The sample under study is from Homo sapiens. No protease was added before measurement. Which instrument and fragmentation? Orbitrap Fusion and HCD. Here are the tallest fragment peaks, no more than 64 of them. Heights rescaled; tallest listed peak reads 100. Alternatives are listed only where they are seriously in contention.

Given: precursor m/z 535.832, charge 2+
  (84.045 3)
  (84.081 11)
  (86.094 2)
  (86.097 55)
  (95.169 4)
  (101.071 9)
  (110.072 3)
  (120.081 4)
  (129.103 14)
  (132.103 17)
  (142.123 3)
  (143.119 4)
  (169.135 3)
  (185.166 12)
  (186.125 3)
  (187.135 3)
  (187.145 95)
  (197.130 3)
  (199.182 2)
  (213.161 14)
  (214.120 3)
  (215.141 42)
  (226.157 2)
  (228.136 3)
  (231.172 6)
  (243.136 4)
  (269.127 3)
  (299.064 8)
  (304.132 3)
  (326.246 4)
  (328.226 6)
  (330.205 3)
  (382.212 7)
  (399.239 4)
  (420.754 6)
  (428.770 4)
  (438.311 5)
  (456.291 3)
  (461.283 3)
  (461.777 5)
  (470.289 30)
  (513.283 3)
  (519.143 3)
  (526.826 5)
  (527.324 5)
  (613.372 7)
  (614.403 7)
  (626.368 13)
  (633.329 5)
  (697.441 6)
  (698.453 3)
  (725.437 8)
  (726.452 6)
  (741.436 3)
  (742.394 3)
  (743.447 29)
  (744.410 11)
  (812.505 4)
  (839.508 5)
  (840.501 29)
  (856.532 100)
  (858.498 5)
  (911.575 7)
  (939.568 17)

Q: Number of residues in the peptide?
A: 9 residues in total.

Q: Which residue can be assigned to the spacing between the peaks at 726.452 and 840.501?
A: That is a gap of 114.049, so it matches asparagine (N) (residue mass 114.043).

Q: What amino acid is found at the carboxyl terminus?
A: L/I (leucine or isoleucine).

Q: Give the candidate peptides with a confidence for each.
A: TLLERINVI
Chance of being right: 0.99

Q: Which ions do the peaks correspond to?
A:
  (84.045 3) imm. E-H2O
  (84.081 11) ?
  (86.094 2) ?
  (86.097 55) imm. L/I
  (95.169 4) ?
  (101.071 9) ?
  (110.072 3) ?
  (120.081 4) ?
  (129.103 14) ?
  (132.103 17) y1+
  (142.123 3) ?
  (143.119 4) ?
  (169.135 3) ?
  (185.166 12) ?
  (186.125 3) int. NV-CO
  (187.135 3) ?
  (187.145 95) a2+
  (197.130 3) b2-H2O+
  (199.182 2) ?
  (213.161 14) y2-H2O+
  (214.120 3) int. NV
  (215.141 42) b2+
  (226.157 2) ?
  (228.136 3) int. IN
  (231.172 6) y2+
  (243.136 4) int. LE
  (269.127 3) ?
  (299.064 8) ?
  (304.132 3) ?
  (326.246 4) ?
  (328.226 6) b3+
  (330.205 3) ?
  (382.212 7) ?
  (399.239 4) int. LER
  (420.754 6) b7++
  (428.770 4) y7++
  (438.311 5) ?
  (456.291 3) ?
  (461.283 3) b8-H2O++
  (461.777 5) b8-NH3++
  (470.289 30) b8++
  (513.283 3) int. ERIN
  (519.143 3) ?
  (526.826 5) precursor-H2O++
  (527.324 5) precursor-NH3++
  (613.372 7) b5+
  (614.403 7) y5+
  (626.368 13) ?
  (633.329 5) ?
  (697.441 6) ?
  (698.453 3) ?
  (725.437 8) y6-H2O+
  (726.452 6) b6+
  (741.436 3) ?
  (742.394 3) ?
  (743.447 29) y6+
  (744.410 11) ?
  (812.505 4) a7+
  (839.508 5) y7-NH3+
  (840.501 29) b7+
  (856.532 100) y7+
  (858.498 5) ?
  (911.575 7) a8+
  (939.568 17) b8+

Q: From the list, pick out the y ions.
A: y1, y2, y5, y6 and y7.

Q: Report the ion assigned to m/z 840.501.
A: That's b7+ at m/z 840.501, in other words the first 7 residues (TLLERIN), charge 1+.